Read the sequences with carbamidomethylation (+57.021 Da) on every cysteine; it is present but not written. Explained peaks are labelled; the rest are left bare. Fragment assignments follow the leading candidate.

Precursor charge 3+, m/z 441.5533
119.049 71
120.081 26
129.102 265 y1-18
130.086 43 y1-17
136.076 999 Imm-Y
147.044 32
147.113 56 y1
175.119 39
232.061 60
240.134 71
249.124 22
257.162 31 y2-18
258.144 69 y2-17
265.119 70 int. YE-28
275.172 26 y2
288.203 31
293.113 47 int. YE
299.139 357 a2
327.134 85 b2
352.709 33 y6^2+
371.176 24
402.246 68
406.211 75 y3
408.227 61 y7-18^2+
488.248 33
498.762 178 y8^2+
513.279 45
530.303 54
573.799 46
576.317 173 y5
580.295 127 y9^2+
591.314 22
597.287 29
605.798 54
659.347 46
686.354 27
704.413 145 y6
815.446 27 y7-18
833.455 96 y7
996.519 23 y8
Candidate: YYYEKGIMQK
Chance of being right: 99%
Mods: none
Theoretical neutral mass: 1321.6377 Da
Share of listed intensity explained: 79%
Cleavages seen: 8 of 9
Precursor neutral mass: 1321.638 Da
Order not fixed by the main ion series: G6-I7

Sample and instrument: Organism(s): Homo sapiens. The enzyme used for digestion was trypsin. Fragmentation | HCD.